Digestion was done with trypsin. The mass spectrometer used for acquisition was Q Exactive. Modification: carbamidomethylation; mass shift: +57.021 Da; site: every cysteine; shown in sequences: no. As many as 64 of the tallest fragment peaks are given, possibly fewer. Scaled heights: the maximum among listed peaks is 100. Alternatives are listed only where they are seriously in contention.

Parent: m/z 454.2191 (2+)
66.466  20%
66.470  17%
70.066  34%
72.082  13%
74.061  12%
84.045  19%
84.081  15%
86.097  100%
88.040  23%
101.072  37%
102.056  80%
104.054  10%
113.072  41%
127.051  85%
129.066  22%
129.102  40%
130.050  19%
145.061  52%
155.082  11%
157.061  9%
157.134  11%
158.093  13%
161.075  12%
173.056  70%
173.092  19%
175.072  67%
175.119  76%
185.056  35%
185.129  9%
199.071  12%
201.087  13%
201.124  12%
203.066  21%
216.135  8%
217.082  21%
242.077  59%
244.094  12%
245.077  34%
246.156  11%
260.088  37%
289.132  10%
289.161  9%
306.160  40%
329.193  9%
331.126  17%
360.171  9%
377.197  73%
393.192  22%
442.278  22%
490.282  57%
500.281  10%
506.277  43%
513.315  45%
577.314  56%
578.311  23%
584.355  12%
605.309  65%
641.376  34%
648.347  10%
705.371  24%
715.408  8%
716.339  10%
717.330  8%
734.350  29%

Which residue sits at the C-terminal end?
Arginine, symbol R.

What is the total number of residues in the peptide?
It has 9 residues.

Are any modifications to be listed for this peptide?
Yes, it has oxidation on M7.

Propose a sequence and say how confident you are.
DSGAAIM[+15.9949]AR
Reliability: firm, 99%
Competing matches: none in contention

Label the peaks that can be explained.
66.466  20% unknown
66.470  17% unknown
70.066  34% unknown
72.082  13% unknown
74.061  12% unknown
84.045  19% unknown
84.081  15% unknown
86.097  100% immonium L/I
88.040  23% a1
101.072  37% unknown
102.056  80% unknown
104.054  10% immonium M
113.072  41% unknown
127.051  85% unknown
129.066  22% unknown
129.102  40% unknown
130.050  19% unknown
145.061  52% unknown
155.082  11% unknown
157.061  9% unknown
157.134  11% unknown
158.093  13% y1-NH3
161.075  12% unknown
173.056  70% unknown
173.092  19% unknown
175.072  67% a2
175.119  76% y1
185.056  35% b2-H2O
185.129  9% unknown
199.071  12% unknown
201.087  13% unknown
201.124  12% unknown
203.066  21% b2
216.135  8% unknown
217.082  21% unknown
242.077  59% b3-H2O
244.094  12% unknown
245.077  34% unknown
246.156  11% y2
260.088  37% b3
289.132  10% unknown
289.161  9% y5 2+
306.160  40% unknown
329.193  9% y3-CH4SO
331.126  17% b4
360.171  9% unknown
377.197  73% unknown
393.192  22% y3
442.278  22% y4-CH4SO
490.282  57% unknown
500.281  10% unknown
506.277  43% y4
513.315  45% y5-CH4SO
577.314  56% y5
578.311  23% unknown
584.355  12% y6-CH4SO
605.309  65% unknown
641.376  34% y7-CH4SO
648.347  10% y6
705.371  24% y7
715.408  8% unknown
716.339  10% unknown
717.330  8% unknown
734.350  29% unknown

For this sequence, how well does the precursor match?
Theoretical m/z 454.2187; mass error +0.8 ppm.

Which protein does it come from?
DNA-directed RNA polymerase subunit beta (rpoB, A1B015), residues 735 to 743.